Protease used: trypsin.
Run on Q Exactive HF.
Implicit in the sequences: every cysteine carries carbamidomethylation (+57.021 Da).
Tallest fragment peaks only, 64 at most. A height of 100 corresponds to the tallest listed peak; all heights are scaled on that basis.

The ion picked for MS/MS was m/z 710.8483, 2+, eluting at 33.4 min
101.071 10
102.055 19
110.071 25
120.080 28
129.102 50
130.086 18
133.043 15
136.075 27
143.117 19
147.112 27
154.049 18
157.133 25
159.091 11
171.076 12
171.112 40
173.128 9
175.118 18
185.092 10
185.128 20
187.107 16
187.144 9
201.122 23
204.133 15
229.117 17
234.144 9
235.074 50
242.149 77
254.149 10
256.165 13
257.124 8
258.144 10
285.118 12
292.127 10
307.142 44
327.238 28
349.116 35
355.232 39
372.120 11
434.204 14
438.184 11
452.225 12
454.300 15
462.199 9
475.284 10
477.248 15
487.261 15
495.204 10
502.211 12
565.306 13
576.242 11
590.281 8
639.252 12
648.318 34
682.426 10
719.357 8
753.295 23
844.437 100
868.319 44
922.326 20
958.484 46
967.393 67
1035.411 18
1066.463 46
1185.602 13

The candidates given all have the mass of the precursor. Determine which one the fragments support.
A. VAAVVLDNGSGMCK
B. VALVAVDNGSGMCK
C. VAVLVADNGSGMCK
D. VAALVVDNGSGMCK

D, VAALVVDNGSGMCK. Number of matched b and y ions: 10 for A, 10 for B, 8 for C and 14 for D.

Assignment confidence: very strong
Annotated peaks: 147.112 -> y1; 307.142 -> y2; 438.184 -> y3; 495.204 -> y4; 639.252 -> y6; 753.295 -> y7; 868.319 -> y8; 967.393 -> y9; 1066.463 -> y10; 590.281 -> y11++; 171.112 -> b2; 242.149 -> b3; 355.232 -> b4; 454.300 -> b5; 129.102 -> y1-H2O; 130.086 -> y1-NH3; 143.117 -> a2; 327.238 -> a4; 256.165 -> internal AAL; 133.043 -> imm(C(cam))